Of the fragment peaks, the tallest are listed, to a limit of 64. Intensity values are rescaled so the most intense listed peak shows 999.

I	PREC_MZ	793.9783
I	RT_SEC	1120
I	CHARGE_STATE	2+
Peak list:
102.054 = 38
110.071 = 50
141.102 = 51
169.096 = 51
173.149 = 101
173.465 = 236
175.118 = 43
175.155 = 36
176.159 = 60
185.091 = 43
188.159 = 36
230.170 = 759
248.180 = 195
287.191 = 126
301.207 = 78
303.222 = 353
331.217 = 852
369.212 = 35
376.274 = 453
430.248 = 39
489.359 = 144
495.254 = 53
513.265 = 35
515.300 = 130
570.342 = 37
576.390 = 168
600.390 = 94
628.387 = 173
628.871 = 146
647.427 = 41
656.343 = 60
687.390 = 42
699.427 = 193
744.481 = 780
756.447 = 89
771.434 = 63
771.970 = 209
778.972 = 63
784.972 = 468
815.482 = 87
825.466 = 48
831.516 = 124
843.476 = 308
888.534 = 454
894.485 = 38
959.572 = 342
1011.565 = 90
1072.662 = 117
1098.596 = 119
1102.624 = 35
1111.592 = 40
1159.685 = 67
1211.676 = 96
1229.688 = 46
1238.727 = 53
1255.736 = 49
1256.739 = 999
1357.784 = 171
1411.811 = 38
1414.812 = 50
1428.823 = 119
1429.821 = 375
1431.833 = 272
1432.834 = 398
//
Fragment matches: 376.27: y1, 489.36: y2, 576.39: y3, 647.43: y4, 744.48: y5, 831.52: y6, 888.53: y7, 959.57: y8, 1072.66: y9, 1159.69: y10, 1256.74: y11, 628.87: y11 2+, 331.22: b1, 515.30: b3, 628.39: b4, 699.43: b5, 756.45: b6, 843.48: b7, 1011.57: b9, 1098.60: b10, 1211.68: b11, 1238.73: y11-H2O, 825.47: b7-H2O, 303.22: a1, 600.39: a4, 815.48: a7, 784.97: precursor-H2O 2+, 141.10: internal-PA-CO, 169.10: internal-PA, 185.09: internal-PS, 369.21: internal-PSLA, 513.27: internal-PSLAGS, 230.17: tag ion
Interpretation: [TMT6plex]-TPSLAGSPASIK[TMT6plex]
Confidence in the match: 99%
Molecular formula: C65[13C]8H125N15[15N]2O21
Monoisotopic mass: 1585.9445 Da
Precursor mass error: -1.5 ppm
Explained intensity: 71%
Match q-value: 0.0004
Protein match: Nucleoporin POM34 (POM34, G0S7R3)
Taxon: Chaetomium thermophilum
Precursor neutral mass: 1585.942 Da

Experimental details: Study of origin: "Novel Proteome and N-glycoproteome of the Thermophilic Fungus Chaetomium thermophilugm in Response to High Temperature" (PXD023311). Sample source (organism): Thermochaetoides thermophila. Sample details: strain: CGMCC 3.17990; material: mycelium; medium: CCM medium; time: 3 days growth; temperature: 30, 50 and 55 °C mixed in one TMT set; fraction: 2. The protease here was trypsin. Instrument used: Q Exactive Plus. Fragmentation used: HCD.